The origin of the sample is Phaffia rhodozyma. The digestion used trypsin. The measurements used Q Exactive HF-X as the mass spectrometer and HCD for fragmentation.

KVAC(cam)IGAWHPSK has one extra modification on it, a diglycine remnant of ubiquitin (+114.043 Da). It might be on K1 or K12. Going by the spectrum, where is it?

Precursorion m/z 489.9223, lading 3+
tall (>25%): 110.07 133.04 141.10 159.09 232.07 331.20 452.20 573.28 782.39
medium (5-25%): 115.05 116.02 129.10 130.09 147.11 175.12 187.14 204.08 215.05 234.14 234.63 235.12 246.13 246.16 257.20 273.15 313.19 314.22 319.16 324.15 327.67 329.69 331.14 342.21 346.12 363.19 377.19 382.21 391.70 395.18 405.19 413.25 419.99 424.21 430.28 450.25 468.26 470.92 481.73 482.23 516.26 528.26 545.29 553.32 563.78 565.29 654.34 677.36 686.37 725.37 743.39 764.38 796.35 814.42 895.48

So it is K1: K(gg)VAC(cam)IGAWHPSK. Ion evidence (y3+ at 331.20, b4+ at 573.28 and y7+ at 782.39) fits K1, not K12.

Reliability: high, 99%
Peak annotations:
imm. H: 110.07
y1-H2O+: 129.10
y1-NH3+: 130.09
imm. C(cam): 133.04
y1+: 147.11
imm. W: 159.09
int(AC(cam)-CO): 204.08
int(AC(cam)): 232.07
y2+: 234.14
y4++: 234.63
int(HP): 235.12
y3-H2O+: 313.19
a2+: 314.22
y5-NH3++: 319.16
int(WH): 324.15
y5++: 327.67
int(VAC(cam)): 331.14
y3+: 331.20
b2+: 342.21
y6++: 363.19
y7++: 391.70
int(AWH): 395.18
b3+: 413.25
y4-H2O+: 450.25
int(GAWH): 452.20
y4+: 468.26
y9++: 528.26
a4+: 545.29
y10++: 563.78
b4+: 573.28
y5+: 654.34
b5+: 686.37
y6+: 725.37
b6+: 743.39
y7-H2O+: 764.38
y7+: 782.39
b7+: 814.42
y8+: 895.48